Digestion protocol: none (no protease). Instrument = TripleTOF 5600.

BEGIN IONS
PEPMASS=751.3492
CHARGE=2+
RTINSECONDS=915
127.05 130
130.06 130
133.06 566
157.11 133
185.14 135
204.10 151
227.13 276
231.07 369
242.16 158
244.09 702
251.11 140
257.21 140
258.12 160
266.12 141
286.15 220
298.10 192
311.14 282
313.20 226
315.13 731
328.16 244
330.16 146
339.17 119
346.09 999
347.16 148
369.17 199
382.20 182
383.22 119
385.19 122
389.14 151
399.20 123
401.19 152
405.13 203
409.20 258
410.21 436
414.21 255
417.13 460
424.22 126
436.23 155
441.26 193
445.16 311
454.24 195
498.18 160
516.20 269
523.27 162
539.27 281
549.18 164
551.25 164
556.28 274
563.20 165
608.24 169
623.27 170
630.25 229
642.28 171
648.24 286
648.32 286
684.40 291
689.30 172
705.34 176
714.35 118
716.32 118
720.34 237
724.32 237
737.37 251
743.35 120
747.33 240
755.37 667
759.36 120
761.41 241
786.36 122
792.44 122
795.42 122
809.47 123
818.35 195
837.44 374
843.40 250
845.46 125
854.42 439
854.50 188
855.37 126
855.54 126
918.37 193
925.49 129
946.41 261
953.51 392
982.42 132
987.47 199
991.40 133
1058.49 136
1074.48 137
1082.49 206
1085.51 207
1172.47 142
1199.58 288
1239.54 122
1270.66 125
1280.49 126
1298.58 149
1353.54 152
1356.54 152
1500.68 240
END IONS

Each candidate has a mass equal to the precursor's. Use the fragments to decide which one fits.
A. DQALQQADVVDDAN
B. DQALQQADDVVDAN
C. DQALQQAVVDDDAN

DQALQQAVVDDDAN (C). The b and y ions that match come to 11 for A, 11 for B and 15 for C.

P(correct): 0.99
Assignments: y1 at 133.06 | y2 at 204.10 | y5 at 549.18 | y6 at 648.24 | y7 at 747.33 | y8 at 818.35 | y9 at 946.41 | y10 at 1074.48 | b2 at 244.09 | b3 at 315.13 | b5 at 556.28 | b7 at 755.37 | b8 at 854.42 | b9 at 953.51 | b12 at 1298.58 | y4-NH3 at 417.13 | y6-H2O at 630.25 | b3-NH3 at 298.10 | b4-H2O at 410.21 | b5-NH3 at 539.27 | b7-H2O at 737.37 | b8-NH3 at 837.44 | int. QQA at 328.16 | int. DDD at 346.09 | int. VDDD at 445.16